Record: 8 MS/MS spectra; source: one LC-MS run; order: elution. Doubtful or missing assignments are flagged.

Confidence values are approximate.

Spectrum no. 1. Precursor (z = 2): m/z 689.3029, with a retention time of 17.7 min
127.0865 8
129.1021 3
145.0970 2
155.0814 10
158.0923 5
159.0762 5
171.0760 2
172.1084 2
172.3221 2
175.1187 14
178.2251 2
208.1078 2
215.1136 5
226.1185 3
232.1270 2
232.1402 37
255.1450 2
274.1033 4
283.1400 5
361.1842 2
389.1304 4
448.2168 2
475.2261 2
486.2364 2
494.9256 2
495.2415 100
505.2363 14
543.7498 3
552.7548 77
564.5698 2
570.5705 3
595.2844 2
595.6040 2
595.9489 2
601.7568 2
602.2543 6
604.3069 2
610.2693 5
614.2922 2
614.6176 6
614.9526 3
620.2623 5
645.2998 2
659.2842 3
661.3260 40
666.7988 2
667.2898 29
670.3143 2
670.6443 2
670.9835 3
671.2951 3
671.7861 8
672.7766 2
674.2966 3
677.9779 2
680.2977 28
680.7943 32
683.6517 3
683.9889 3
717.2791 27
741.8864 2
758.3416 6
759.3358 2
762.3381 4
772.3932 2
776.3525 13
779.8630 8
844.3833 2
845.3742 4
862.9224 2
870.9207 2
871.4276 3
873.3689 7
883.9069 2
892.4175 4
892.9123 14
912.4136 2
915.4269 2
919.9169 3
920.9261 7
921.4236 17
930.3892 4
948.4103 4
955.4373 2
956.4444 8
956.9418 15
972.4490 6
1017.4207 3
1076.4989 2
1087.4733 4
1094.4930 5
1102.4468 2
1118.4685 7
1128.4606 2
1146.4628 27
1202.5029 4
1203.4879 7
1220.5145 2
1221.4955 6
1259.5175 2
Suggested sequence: TGDDGRDGVGSEGR (prob. 0.99)
Peaks accounted for: y1-17 = 158.0923, b2 = 159.0762, y1 = 175.1187, y2-17 = 215.1136, y2 = 232.1402, b3 = 274.1033, y3 = 361.1842, b4 = 389.1304, y4 = 448.2168, y10-18^2 = 486.2364, y10^2 = 495.2415, y5 = 505.2363, y11-18^2 = 543.7498, y11^2 = 552.7548, y12-17^2 = 601.7568, b6 = 602.2543, y6 = 604.3069, y12^2 = 610.2693, y7 = 661.3260, p-18^2 = 680.2977, p-17^2 = 680.7943, b7 = 717.2791, y8-18 = 758.3416, y8 = 776.3525, a9 = 845.3742, b9 = 873.3689, y9-17 = 915.4269, b10 = 930.3892, y10-17 = 972.4490, b11 = 1017.4207, y11-17 = 1087.4733, a12 = 1118.4685, b12-18 = 1128.4606, b12 = 1146.4628, y12-17 = 1202.5029, b13 = 1203.4879, y13-17 = 1259.5175

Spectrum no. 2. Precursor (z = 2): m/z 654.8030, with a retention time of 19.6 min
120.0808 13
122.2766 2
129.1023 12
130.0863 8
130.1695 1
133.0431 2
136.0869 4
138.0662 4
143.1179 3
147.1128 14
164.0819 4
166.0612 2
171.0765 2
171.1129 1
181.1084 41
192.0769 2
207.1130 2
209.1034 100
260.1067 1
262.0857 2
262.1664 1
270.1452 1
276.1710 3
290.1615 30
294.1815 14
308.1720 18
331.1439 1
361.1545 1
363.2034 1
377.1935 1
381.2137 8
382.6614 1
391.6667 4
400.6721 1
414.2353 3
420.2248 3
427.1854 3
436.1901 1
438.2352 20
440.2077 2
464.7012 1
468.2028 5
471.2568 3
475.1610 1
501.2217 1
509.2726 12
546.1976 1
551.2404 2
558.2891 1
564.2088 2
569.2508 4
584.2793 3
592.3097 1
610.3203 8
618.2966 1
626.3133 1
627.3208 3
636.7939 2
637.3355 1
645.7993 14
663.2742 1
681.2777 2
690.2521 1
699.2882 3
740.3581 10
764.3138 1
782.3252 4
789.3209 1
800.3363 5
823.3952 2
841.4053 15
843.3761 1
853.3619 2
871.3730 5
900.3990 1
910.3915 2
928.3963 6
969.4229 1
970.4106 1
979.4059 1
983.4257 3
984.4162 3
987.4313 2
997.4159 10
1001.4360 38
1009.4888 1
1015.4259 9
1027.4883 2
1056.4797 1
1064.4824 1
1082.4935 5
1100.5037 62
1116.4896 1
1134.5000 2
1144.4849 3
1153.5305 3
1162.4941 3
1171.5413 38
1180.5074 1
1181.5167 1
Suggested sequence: unassigned

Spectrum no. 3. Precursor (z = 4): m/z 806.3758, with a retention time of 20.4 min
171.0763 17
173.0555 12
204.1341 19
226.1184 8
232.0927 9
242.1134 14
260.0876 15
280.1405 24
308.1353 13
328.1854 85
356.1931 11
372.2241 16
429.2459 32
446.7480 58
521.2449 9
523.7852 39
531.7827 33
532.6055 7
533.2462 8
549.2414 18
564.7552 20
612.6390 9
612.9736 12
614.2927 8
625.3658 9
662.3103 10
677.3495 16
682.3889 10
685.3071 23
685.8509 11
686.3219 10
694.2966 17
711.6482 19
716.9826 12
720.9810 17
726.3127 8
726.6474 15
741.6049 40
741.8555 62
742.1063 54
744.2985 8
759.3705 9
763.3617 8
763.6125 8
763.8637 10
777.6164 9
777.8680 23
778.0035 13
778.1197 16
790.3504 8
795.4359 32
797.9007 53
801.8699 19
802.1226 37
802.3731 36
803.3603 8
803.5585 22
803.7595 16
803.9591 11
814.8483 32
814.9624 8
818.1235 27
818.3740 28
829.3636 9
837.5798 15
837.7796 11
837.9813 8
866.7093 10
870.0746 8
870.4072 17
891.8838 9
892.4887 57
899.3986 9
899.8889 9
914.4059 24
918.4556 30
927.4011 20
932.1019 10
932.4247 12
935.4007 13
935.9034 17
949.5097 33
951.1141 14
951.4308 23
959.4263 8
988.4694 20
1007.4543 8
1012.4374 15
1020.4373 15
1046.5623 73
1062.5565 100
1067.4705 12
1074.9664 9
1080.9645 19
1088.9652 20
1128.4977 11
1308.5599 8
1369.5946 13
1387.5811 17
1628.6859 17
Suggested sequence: DGSP(ox)GGKGDRGENGSP(ox)GAP(ox)GAP(ox)GHPGPP(ox)GPVGPAGK (prob. 0.25); DGSP(ox)GGKGDRGENGSP(ox)GAP(ox)GAPGHP(ox)GPP(ox)GPVGPAGK (prob. 0.10)
Peaks accounted for for the first candidate: internal P(ox)G = 171.0763, b2 = 173.0555, y2 = 204.1341, internal GPA = 226.1184, a3 = 232.0927, internal P(ox)GA = 242.1134, b3 = 260.0876, internal P(ox)GH = 308.1353, internal P(ox)GGK = 356.1931, y4 = 372.2241, y5 = 429.2459, y10^2 = 446.7480, y12^2 = 523.7852, internal P(ox)GAP(ox)GH = 549.2414, y21^3 = 612.6390, y21^3 M+1 = 612.9736, y7 = 625.3658, y15^2 = 677.3495, y8 = 682.3889, b15^2 = 694.2966, b24^3 = 726.3127, b24^3 M+1 = 726.6474, y33^4 = 741.6049, y33^4 M+1 = 741.8555, y33^4 M+2 = 742.1063, y34^4 = 763.3617, y34^4 M+1 = 763.6125, y34^4 M+2 = 763.8637, y35^4 = 777.6164, y35^4 M+1 = 777.8680, y35^4 M+2 = 778.1197, y9 = 795.4359, y18^2 = 797.9007, p-18^4 = 801.8699, p-17^4 = 802.1226, p-17^4 M+1 = 802.3731, b18^2 = 814.8483, b29^3 = 866.7093, y29^3 = 870.0746, y29^3 M+1 = 870.4072, y10 = 892.4887, b20^2 = 899.8889, y21^2 = 918.4556, b21^2 = 935.4007, b21^2 M+1 = 935.9034, y11 = 949.5097, y33^3 = 988.4694, b23^2 = 1020.4373, y12 = 1046.5623, b24^2 = 1088.9652, b15 = 1387.5811, b18 = 1628.6859

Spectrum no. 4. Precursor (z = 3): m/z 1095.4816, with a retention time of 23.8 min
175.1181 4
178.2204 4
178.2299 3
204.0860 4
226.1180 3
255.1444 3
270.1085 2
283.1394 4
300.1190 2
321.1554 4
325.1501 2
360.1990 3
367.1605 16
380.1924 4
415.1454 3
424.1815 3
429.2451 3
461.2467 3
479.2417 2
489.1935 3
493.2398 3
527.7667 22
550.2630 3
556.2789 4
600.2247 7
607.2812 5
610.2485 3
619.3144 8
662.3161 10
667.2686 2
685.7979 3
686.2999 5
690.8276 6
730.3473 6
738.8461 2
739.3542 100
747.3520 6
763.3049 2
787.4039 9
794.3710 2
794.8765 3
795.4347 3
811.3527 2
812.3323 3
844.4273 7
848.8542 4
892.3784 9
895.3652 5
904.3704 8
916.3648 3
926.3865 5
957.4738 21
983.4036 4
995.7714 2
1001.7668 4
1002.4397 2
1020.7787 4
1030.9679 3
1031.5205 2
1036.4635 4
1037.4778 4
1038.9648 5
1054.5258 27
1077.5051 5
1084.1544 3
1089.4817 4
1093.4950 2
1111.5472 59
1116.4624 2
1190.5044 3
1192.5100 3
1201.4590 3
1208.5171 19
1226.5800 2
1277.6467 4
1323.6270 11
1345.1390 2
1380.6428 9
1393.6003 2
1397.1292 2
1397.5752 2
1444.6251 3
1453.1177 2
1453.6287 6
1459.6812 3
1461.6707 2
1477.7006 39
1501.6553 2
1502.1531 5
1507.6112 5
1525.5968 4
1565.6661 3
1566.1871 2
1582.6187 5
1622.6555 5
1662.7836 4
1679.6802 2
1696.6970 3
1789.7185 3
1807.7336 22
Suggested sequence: unassigned

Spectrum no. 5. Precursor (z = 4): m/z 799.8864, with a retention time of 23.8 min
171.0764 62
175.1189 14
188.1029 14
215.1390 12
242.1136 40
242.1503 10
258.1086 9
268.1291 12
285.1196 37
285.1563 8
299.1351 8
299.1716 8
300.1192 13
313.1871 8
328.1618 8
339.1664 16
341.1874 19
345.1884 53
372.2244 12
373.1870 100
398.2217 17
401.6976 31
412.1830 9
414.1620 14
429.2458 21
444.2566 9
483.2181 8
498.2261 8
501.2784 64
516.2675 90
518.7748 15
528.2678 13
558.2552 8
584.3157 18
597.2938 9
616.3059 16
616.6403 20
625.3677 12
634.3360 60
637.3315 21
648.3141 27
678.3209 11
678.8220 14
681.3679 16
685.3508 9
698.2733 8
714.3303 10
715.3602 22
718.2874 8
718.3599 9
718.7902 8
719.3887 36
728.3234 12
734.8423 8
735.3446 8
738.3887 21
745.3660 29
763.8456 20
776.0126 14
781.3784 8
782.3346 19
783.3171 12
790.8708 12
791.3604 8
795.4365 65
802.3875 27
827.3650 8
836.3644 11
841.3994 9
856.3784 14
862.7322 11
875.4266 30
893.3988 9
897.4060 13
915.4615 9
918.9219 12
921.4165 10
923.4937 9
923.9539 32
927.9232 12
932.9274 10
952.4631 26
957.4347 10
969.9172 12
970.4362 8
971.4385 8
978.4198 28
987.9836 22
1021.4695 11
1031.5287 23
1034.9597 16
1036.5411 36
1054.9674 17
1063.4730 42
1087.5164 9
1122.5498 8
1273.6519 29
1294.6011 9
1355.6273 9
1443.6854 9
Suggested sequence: GAP(ox)GEKGEGGPP(ox)GVAGPP(ox)GGSGP(ox)AGPP(ox)GPQGVKGER (prob. 0.10); GAP(ox)GEKGEGGPP(ox)GVAGPP(ox)GGSGPAGP(ox)P(ox)GPQGVKGER (prob. 0.10); GAP(ox)GEKGEGGPP(ox)GVAGPP(ox)GGSGPAGPP(ox)GP(ox)QGVKGER (prob. 0.10)
Peaks accounted for for the first candidate: y1 = 175.1189, b3 = 242.1136, b4 = 299.1351, y20^3 = 616.3059, y20^3 M+1 = 616.6403, y15^2 = 718.3599, b9-17 = 782.3346, b10 = 856.3784, y19^2 = 875.4266, y20^2 = 923.9539, y21^2 = 952.4631, b23-18^2 = 957.4347, y22^2 = 987.9836, b25-18^2 = 1021.4695, y25^2 = 1122.5498

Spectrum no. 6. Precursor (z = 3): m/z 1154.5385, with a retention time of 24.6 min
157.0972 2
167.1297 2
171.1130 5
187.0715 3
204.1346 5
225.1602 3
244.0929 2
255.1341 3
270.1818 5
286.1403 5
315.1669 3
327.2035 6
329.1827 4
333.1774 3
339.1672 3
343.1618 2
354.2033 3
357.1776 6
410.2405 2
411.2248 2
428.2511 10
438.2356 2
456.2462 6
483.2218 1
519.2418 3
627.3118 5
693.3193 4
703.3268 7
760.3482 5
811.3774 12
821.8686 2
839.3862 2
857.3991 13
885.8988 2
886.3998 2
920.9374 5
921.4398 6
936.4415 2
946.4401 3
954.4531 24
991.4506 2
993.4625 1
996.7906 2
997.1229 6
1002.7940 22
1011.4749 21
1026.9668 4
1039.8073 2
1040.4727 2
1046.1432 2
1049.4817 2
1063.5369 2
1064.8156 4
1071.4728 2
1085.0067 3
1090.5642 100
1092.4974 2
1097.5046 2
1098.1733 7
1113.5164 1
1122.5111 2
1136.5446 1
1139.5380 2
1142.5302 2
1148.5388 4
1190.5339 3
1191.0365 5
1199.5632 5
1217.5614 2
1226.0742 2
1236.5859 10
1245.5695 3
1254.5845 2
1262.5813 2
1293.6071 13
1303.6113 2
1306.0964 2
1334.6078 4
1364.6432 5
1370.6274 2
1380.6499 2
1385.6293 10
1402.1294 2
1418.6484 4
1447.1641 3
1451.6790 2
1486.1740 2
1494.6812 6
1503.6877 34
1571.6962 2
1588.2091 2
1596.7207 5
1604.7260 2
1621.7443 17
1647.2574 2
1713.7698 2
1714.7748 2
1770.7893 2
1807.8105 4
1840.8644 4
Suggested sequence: no confident match

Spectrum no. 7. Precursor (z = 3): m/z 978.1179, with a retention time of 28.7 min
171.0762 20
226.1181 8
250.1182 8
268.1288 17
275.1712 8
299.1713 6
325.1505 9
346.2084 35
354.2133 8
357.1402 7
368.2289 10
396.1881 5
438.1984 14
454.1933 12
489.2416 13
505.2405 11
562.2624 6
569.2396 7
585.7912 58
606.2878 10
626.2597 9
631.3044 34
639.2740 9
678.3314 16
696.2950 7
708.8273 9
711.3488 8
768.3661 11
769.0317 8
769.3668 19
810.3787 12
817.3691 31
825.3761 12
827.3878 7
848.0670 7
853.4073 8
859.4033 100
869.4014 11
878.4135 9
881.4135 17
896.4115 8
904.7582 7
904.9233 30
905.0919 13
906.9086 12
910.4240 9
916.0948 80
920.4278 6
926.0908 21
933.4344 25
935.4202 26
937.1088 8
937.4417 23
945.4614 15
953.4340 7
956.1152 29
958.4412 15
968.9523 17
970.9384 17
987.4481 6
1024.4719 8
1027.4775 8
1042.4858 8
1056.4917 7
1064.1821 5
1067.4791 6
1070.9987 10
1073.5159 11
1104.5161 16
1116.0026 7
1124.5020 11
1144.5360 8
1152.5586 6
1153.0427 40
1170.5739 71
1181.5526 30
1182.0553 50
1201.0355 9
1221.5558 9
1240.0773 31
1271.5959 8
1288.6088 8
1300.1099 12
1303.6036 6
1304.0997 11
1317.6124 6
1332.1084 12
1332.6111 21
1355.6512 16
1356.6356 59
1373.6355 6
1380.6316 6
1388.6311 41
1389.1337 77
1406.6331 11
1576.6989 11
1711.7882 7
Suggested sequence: GEP(ox)GPP(ox)GPAGFAGPP(ox)GADGQPGAKGEP(ox)GDAGAK (prob. 0.70)
Peaks accounted for: internal GPA = 226.1181, internal P(ox)GP = 268.1288, y3 = 275.1712, internal GPP(ox)G = 325.1505, y4 = 346.2084, internal PGAK = 354.2133, b4 = 357.1402, internal P(ox)GPAG = 396.1881, internal P(ox)GPP(ox)G = 438.1984, b5 = 454.1933, y13^2 = 585.7912, y7 = 631.3044, y15^2 = 678.3314, y9 = 817.3691, y30^3 = 878.4135, y20-17^2 = 896.4115, y20^2 = 904.9233, y31^3 = 916.0948, y21^2 = 933.4344, y10 = 945.4614, y22^2 = 968.9523, y23^2 = 1042.4858, y12-17 = 1056.4917, b12 = 1067.4791, y24^2 = 1070.9987, y12 = 1073.5159, b13 = 1124.5020, y13-18 = 1152.5586, y13 = 1170.5739, b14 = 1221.5558, y28^2 = 1240.0773, y29^2 = 1288.6088, y15 = 1355.6512, y31^2 = 1373.6355, y19 = 1711.7882

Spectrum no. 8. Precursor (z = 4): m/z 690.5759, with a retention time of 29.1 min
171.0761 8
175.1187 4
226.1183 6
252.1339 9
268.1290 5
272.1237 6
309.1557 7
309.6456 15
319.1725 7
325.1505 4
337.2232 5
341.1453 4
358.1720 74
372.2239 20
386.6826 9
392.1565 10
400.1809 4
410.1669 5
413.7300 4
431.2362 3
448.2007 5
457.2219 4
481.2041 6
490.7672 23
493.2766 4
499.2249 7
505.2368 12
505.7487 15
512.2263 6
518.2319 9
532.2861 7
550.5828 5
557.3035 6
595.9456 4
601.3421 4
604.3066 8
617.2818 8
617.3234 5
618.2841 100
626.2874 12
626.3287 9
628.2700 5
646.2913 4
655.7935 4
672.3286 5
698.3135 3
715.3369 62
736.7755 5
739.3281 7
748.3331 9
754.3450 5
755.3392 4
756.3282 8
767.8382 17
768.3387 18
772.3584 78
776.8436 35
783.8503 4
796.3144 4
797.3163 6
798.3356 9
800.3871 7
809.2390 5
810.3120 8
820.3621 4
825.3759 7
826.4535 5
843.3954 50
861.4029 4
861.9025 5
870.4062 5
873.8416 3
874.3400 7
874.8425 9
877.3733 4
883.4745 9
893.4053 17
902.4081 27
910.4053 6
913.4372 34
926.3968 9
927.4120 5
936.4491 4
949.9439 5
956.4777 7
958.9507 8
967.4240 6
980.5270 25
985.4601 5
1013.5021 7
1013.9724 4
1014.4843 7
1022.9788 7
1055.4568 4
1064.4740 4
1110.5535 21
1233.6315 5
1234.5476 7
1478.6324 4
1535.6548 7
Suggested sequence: QGPSGASGERGPP(ox)GPM(ox)GPPGLAGPP(ox)GESGR (prob. 0.25); QGPSGASGERGPP(ox)GP(ox)MGPPGLAGPP(ox)GESGR (prob. 0.10)
Peaks accounted for for the first candidate: internal P(ox)G = 171.0761, y1 = 175.1187, internal AGP = 226.1183, internal GPP = 252.1339, internal GPP(ox) = 268.1290, internal GPPG = 309.1557, y6^2 = 309.6456, y3 = 319.1725, internal GPP(ox)G = 325.1505, y7^2 = 358.1720, y8^2 = 386.6826, internal PSGAS = 400.1809, b5-17 = 410.1669, b6-17 = 481.2041, internal PPGLAG = 493.2766, y5 = 505.2368, y13^2 = 604.3066, b14-18^2 = 617.2818, y6 = 618.2841, b14^2 = 626.2874, y7-17 = 698.3135, y7 = 715.3369, b16-18^2 = 739.3281, b16^2 = 748.3331, y8-18 = 754.3450, y8-17 = 755.3392, b17-18^2 = 767.8382, b17-18^2 M+1 = 768.3387, y8 = 772.3584, b17^2 = 776.8436, b18^2 = 825.3759, y9 = 843.3954, b20-18^2 = 893.4053, b20^2 = 902.4081, b10-17 = 910.4053, b21-18^2 = 949.9439, y10 = 956.4777, b21^2 = 958.9507, b11-17 = 967.4240, b22-18^2 = 985.4601, y11 = 1013.5021, b23-18^2 = 1013.9724, b23^2 = 1022.9788, b12-17 = 1064.4740, y12 = 1110.5535, b14-17 = 1234.5476, b16-17 = 1478.6324, b17-17 = 1535.6548

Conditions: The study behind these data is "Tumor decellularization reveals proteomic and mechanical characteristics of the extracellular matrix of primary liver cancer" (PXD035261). The sample was obtained from Homo sapiens. The protease here was trypsin. The instrument in this experiment was Orbitrap Fusion Lumos; ions were fragmented by HCD.